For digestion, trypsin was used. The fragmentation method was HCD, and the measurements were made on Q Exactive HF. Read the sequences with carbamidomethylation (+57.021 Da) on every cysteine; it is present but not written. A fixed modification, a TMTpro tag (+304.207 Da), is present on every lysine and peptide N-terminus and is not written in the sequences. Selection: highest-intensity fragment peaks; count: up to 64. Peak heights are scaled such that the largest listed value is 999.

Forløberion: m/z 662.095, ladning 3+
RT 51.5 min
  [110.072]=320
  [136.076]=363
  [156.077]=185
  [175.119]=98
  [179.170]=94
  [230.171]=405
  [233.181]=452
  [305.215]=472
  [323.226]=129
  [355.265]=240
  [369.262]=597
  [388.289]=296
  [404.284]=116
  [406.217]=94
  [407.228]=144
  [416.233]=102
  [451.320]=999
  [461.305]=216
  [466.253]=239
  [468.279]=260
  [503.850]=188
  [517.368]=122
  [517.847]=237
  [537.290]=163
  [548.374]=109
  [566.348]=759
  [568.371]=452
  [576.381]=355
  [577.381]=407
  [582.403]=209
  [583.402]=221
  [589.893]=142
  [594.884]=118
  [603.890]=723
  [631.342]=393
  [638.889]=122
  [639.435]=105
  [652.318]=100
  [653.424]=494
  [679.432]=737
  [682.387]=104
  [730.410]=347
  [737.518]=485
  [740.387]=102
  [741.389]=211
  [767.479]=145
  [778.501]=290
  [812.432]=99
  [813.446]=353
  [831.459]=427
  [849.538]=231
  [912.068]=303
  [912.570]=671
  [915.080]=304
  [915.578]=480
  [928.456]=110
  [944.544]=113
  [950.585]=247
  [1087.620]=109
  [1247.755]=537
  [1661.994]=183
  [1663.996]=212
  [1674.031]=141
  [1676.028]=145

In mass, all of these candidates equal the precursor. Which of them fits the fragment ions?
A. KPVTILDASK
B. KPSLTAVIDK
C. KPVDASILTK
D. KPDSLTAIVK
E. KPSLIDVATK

KPSLTAVIDK, candidate B. The counts of b and y ions that match are 7 for A, 15 for B, 5 for C, 5 for D and 8 for E.

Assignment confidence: 99%
Fragment annotation: tag ion (305.215), b1^2 (369.262), y1 (451.320), b3^2 (461.305), b4^2 (517.847), y2 (566.348), b5^2 (568.371), b6-H2O^2 (594.884), b6^2 (603.890), b7^2 (653.424), y3 (679.432), b1 (737.518), b9^2 (767.479), y4 (778.501), y5 (849.538), y6 (950.585), y9 (1247.755)